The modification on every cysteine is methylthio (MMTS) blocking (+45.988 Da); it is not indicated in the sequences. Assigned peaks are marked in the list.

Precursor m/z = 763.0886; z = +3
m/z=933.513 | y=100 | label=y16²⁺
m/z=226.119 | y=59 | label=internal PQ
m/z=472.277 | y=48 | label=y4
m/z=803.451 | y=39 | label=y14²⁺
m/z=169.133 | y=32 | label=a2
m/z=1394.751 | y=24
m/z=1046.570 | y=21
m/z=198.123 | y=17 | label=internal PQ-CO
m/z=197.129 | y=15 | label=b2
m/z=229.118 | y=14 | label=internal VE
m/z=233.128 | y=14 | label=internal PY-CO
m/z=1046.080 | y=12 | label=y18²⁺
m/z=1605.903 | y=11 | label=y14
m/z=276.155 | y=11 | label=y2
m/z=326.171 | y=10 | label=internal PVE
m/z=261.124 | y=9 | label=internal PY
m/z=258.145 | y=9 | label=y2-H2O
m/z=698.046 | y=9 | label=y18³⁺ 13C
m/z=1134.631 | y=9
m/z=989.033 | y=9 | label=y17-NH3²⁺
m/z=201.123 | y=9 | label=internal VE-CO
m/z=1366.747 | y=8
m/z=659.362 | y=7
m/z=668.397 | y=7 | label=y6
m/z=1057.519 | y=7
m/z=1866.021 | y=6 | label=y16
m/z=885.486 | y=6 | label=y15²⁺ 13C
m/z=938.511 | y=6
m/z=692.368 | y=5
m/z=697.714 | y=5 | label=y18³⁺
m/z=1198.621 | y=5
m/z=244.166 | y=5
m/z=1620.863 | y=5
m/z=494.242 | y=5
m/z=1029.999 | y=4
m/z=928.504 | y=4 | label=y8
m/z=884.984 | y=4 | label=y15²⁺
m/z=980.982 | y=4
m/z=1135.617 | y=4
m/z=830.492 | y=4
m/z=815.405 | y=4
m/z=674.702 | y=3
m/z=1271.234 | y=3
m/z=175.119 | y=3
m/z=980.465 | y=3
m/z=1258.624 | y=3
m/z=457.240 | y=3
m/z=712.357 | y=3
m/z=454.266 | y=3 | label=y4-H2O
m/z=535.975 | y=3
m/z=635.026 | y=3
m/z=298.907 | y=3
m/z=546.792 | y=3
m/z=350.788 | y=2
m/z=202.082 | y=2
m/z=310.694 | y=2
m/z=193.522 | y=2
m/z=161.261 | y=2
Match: PVPQPYPVERPVPYPVPVEK
Chance of being right: 90%
Close rivals: n/a
Modified residues: none | Theoretical neutral mass: 2286.2412 Da | Mass error: +1.2 ppm | Share of listed intensity explained: 73% | Bond coverage: 8 of 19 | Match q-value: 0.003 | Protein match: Titin-like (LOC103505019, A0A1S4E664)

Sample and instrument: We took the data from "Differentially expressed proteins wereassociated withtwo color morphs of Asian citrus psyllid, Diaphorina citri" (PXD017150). This one is from Diaphorina citri. enzyme=trypsin. Recorded on Q Exactive.